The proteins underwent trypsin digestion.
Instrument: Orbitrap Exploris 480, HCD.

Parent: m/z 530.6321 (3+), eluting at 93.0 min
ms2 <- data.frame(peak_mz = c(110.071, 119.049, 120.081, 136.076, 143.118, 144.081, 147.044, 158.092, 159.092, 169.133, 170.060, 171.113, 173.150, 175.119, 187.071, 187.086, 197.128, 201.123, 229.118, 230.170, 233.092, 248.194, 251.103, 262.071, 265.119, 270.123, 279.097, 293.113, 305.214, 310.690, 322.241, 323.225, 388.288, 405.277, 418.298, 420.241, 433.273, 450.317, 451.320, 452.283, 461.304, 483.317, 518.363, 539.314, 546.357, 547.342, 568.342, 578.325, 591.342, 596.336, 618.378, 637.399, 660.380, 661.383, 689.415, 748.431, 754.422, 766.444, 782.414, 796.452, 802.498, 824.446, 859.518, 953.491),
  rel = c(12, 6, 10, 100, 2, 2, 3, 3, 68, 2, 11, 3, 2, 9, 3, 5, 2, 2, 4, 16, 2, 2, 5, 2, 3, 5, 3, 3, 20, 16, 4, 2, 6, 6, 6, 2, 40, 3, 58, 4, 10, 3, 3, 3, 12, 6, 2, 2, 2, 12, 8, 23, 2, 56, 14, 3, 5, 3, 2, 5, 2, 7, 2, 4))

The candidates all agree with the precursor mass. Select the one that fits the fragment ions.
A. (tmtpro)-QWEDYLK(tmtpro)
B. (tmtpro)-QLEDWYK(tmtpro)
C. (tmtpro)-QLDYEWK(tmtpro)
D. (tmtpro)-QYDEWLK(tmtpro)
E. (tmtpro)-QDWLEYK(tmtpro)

Answer: C
Counting the matched b and y ions gives 2 for A, 3 for B, 8 for C, 3 for D and 2 for E.

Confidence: almost certain, 99%
Identified fragments: 136.076 (Y immonium) | 159.092 (W immonium) | 201.123 (internal LD-CO) | 229.118 (internal LD) | 251.103 (internal DY-CO) | 265.119 (internal YE-CO) | 279.097 (internal DY) | 293.113 (internal YE) | 305.214 (tag ion) | 310.690 (y2-NH3++) | 405.277 (a1) | 433.273 (b1) | 451.320 (y1) | 518.363 (a2) | 546.357 (b2) | 637.399 (y2) | 661.383 (b3) | 748.431 (y3-H2O) | 766.444 (y3) | 796.452 (a4) | 824.446 (b4) | 953.491 (b5)